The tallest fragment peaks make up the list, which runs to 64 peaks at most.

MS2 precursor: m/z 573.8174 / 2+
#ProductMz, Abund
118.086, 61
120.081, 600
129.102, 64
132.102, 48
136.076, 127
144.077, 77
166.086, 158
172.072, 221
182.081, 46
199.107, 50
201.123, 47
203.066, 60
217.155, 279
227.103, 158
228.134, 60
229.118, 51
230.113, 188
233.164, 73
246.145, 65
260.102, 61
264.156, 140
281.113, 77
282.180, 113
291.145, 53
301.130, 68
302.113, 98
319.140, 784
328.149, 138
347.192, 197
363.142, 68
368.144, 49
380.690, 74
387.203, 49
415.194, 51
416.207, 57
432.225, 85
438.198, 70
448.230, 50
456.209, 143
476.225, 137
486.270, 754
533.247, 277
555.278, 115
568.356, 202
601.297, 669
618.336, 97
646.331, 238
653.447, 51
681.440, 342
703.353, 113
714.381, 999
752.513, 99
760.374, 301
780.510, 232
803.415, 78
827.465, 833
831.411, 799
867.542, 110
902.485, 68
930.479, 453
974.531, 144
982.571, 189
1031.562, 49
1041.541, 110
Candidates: {"(pyro)-QHNLGIGGAVVV": "high"}
Modifications: cyclisation to pyroglutamate on the N-terminus
Calculated mass: 1145.6193 Da
Mass error: +0.8 ppm
Matched intensity: 26%
Cleavages seen: 9 of 11
Taxon: Homo sapiens
Measured neutral mass: 1145.620 Da
Peak identities:
b9: 831.411
b10: 930.479
b8: 760.374
y2: 217.155
b5: 533.247
b6: 646.331
b4: 476.225
b7: 703.353
a6: 618.336
a9: 803.415
b8^2: 380.690
b3: 363.142
a10: 902.485
y1: 118.086
int. GIG: 228.134
b9^2: 416.207
a4: 448.230

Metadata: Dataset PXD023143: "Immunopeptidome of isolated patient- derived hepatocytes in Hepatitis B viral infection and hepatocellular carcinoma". Organism: Homo sapiens. Recorded for this sample: extract: HLA-I bound peptides (immunoprecipitation). Digestion protocol: none (no protease). Fragmentation: HCD; instrument: Orbitrap Fusion Lumos.